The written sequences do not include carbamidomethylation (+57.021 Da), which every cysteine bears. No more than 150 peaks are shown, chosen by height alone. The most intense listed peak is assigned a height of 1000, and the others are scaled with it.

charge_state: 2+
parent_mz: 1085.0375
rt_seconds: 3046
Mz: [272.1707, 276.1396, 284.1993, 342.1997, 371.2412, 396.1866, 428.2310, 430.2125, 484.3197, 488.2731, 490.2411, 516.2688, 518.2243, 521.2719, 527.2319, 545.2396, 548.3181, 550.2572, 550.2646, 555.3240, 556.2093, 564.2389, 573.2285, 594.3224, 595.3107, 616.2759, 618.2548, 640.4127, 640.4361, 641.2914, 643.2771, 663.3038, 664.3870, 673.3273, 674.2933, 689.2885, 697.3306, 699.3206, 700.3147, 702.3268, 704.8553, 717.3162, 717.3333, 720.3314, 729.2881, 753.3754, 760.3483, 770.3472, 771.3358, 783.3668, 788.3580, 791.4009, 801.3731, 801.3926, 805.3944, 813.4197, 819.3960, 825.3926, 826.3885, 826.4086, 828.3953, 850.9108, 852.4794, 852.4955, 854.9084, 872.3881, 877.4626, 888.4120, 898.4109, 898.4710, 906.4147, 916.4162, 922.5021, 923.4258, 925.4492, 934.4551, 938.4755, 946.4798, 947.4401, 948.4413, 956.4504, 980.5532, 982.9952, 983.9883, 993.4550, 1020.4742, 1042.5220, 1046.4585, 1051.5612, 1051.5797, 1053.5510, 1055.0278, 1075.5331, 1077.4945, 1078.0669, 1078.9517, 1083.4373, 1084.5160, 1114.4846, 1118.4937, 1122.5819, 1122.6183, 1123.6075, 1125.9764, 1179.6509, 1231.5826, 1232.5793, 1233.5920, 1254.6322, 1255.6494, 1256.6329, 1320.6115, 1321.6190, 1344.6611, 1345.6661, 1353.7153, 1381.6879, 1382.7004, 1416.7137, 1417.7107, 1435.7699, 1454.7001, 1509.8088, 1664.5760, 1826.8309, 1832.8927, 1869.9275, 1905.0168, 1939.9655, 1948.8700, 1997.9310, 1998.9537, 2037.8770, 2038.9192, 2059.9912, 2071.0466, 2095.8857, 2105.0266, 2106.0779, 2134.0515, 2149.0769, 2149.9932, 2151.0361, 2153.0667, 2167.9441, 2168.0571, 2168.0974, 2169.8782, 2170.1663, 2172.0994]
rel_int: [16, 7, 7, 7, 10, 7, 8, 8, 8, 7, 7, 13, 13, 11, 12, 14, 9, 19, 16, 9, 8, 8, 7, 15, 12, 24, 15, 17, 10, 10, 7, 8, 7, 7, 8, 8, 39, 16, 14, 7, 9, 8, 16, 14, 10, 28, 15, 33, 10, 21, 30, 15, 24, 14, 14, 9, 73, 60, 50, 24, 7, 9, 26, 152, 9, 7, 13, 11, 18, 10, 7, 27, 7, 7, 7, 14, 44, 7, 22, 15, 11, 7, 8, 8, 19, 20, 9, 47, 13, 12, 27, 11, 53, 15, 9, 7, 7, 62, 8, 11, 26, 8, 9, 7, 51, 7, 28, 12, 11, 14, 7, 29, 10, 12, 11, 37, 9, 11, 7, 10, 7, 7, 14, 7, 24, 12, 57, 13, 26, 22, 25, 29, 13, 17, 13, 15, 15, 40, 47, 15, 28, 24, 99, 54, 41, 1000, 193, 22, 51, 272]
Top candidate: VAMQDATAQMALLQFM(+15.99)QAGK
Confidence in the match: 90%
Formula: C92H153N25O29S3; Explained intensity: 12%; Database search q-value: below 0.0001; Observed mass: 2168.060 Da
What each peak is:
* 430.2125 = b_4
* 527.2319 = b_5-H2O
* 545.2396 = b_5
* 550.2646 = y_5
* 616.2759 = b_6
* 697.3306 = y_6
* 699.3206 = b_7-H2O
* 717.3162 = b_7
* 770.3472 = b_8-H2O
* 771.3358 = b_8-NH3
* 788.3580 = b_8
* 825.3926 = y_7
* 826.3885 = y_7 iso1
* 898.4109 = b_9-H2O
* 916.4162 = b_9
* 925.4492 = y_17-H2O++
* 934.4551 = y_17++
* 938.4755 = y_8
* 1051.5612 = y_9
* 1118.4937 = b_11
* 1231.5826 = b_12
* 1344.6611 = b_13
* 1345.6661 = b_13 iso1
* 1381.6879 = y_12
* 1382.7004 = y_12 iso1
* 1454.7001 = b_14-H2O

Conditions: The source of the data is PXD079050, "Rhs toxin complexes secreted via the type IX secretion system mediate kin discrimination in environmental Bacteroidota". Organism of origin: Chryseobacterium nematophagum. Sample conditions: material: culture supernatant (secreted proteins); time: overnight culture; extract: TCA precipitation. Proteins were cut into peptides with trypsin. Data acquired on timsTOF HT.